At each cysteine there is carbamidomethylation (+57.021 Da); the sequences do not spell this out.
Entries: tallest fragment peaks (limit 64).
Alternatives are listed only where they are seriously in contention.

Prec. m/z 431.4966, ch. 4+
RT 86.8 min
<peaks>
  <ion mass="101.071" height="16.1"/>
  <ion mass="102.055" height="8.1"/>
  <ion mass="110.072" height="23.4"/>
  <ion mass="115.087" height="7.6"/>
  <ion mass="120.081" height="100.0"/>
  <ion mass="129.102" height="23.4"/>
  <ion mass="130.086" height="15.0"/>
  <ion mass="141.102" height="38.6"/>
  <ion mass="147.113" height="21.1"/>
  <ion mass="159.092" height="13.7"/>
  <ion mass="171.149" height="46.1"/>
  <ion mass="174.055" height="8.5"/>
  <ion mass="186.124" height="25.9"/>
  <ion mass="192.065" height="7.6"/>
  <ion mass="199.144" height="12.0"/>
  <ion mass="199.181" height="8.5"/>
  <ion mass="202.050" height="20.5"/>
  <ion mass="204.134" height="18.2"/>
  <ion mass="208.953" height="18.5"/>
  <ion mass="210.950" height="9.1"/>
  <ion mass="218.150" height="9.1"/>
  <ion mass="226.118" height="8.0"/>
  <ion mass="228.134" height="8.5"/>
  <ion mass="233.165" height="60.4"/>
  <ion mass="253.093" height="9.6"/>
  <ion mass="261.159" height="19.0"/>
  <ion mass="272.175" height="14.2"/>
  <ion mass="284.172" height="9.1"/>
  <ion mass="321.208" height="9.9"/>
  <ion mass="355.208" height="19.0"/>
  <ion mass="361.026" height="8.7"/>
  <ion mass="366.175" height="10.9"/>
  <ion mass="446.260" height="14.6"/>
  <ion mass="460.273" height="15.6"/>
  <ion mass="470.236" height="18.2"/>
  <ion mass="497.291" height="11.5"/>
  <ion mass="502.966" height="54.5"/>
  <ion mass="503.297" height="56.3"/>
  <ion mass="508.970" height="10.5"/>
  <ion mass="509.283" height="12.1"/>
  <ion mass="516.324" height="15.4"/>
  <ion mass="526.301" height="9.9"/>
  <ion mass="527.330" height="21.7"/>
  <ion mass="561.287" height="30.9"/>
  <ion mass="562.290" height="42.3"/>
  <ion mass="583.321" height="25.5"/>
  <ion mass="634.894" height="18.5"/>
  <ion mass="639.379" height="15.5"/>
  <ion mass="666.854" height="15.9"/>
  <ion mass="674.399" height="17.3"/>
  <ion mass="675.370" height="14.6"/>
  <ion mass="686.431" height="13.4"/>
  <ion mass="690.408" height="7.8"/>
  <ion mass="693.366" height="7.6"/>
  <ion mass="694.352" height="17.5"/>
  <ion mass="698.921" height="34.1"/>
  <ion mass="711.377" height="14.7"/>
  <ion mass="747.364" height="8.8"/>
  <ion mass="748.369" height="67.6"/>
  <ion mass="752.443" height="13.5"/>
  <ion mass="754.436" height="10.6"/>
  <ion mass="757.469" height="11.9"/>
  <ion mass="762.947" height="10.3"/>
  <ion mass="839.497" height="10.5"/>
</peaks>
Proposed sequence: LFIIRGSPQQIDHAK, probability 99%
Monoisotopic mass: 1721.9577 Da
Bonds covered: 8 of 14
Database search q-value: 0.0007
Protein match: Far upstream element-binding protein 2 (KHSRP, Q92945)
Location: 474-488
Measured neutral mass: 1721.957 Da
Assignments:
imm. Q 101.071
imm. H 110.072
imm. F 120.081
y1-18 129.102
y1-17 130.086
y1 147.113
y2 218.150
a2 233.165
b2 261.159
y3 355.208
internal IDH 366.175
y4 470.236
y5 583.321
y12-17^2+ 666.854
y12^2+ 675.370
y6-18 693.366
y6-17 694.352
y6 711.377

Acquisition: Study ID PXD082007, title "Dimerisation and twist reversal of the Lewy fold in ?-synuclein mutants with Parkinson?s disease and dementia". The origin of the sample is Homo sapiens. Sample conditions: material: brain; extract: sarkosyl-insoluble fraction; clinical group: Parkinson's disease; method: label-free LC-MS/MS, Q Exactive Plus. Digestion protease: trypsin. MS2 fragmentation method: HCD.